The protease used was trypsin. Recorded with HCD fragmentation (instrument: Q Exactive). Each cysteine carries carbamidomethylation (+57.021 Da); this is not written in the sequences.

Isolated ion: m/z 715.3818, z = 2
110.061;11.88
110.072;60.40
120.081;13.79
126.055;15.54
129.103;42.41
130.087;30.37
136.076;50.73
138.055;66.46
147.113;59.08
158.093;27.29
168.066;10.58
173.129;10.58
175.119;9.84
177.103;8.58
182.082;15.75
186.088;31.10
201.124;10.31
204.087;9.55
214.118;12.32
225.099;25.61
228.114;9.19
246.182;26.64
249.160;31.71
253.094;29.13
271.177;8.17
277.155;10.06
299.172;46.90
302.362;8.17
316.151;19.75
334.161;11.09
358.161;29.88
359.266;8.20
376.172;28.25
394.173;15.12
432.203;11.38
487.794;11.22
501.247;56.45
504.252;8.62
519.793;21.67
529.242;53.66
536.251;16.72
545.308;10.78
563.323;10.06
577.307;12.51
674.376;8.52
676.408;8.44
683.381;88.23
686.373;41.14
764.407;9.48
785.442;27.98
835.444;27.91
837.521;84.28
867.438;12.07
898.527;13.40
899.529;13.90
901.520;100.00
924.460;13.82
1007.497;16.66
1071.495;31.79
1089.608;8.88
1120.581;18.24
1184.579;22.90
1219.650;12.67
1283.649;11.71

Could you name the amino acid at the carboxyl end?
K (lysine).

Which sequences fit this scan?
YLDHPQLGM[+15.9949]LVK
Est. probability: 99%

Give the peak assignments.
[(901.520, "y8"), (683.381, "precursor-64^2+"), (837.521, "y8-64"), (110.072, "H immonium"), (147.113, "y1"), (501.247, "a4"), (529.242, "b4"), (136.076, "Y immonium"), (299.172, "int QLG"), (129.103, "y1-18"), (1071.495, "b9"), (249.160, "a2"), (130.087, "y1-17"), (246.182, "y2"), (1184.579, "b10"), (519.793, "y9^2+"), (1120.581, "b10-64"), (536.251, "b9^2+"), (1007.497, "b9-64"), (924.460, "b8"), (1219.650, "b11-64"), (577.307, "y10^2+"), (867.438, "b7"), (1283.649, "b11"), (487.794, "y9-64^2+"), (545.308, "y10-64^2+"), (277.155, "b2"), (563.323, "y5"), (1089.608, "y10-64"), (676.408, "y6"), (359.266, "y3")]

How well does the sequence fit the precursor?
With a calculated m/z of 715.3790, the error comes to +3.9 ppm.

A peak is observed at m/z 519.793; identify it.
m/z 519.793 = y9^2+; the last 9 residues (HPQLGMLVK), charge 2+.

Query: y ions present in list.
y1, y2, y3, y5, y6, y8, y9 and y10.

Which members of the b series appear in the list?
b2, b4, b7, b8, b9, b10 and b11.